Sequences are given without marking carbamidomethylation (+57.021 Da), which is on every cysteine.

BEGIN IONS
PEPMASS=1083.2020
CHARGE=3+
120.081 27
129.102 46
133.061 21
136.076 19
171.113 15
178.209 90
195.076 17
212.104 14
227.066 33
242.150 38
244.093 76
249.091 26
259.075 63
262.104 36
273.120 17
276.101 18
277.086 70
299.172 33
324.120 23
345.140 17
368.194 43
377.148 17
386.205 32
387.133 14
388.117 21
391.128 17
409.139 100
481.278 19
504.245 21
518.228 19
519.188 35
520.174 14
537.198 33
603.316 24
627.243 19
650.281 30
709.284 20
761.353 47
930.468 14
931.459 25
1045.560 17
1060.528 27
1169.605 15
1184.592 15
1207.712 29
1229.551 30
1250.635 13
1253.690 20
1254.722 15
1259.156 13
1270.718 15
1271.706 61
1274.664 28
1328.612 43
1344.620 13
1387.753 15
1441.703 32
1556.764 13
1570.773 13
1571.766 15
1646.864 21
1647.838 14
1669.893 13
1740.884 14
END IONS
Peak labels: none
Rank 1: no confident match
Precursor neutral mass: 3246.584 Da

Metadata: Material from Borreliella burgdorferi was analysed. The sample: run type: fraction series; strain: B31-5A4; extract: total proteome, high pH reversed-phase fractionation; fraction: fraction 11.